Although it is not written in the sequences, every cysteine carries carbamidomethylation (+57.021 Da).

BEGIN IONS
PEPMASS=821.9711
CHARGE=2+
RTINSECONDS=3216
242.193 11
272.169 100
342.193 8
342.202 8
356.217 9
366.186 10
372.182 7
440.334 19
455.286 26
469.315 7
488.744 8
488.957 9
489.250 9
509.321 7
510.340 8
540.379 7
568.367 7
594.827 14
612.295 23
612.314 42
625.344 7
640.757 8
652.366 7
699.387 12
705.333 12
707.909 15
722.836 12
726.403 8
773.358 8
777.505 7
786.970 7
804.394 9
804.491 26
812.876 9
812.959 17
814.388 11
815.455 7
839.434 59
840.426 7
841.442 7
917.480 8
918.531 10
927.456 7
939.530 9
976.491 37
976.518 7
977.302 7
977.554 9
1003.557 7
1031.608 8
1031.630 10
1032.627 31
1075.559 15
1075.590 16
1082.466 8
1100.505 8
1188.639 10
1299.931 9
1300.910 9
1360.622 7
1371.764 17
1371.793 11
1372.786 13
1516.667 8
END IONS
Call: EVLLLVHNLPQDPR
Estimated confidence: 99%
Alternative assignments: none close
Formula: C74H123N21O21 | Precursor mass error: +4.5 ppm | Bond coverage: 9 of 13 | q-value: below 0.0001 | Protein: Cell adhesion molecule CEACAM8 (CEACAM8, P31997) | Observed mass: 1641.928 Da
Fragment ions:
m/z 272.169: y2
m/z 342.202: b3
m/z 455.286: b4
m/z 488.744: y8^2
m/z 489.250: y8^2 iso1
m/z 568.367: b5
m/z 594.827: y10^2
m/z 612.314: y5
m/z 699.387: y12-NH3^2
m/z 707.909: y12^2
m/z 726.403: b13-NH3^2
m/z 804.491: b7
m/z 812.959: parent-H2O^2
m/z 839.434: y7
m/z 918.531: b8
m/z 976.491: y8
m/z 1031.630: b9
m/z 1075.559: y9
m/z 1188.639: y10
m/z 1371.764: b12

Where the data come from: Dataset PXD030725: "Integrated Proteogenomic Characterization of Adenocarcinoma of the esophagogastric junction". The sample material stems from Homo sapiens. Experimental condition: material: esophagogastric junction tissue. Digestion was done with trypsin. The measurements were made on autoflex.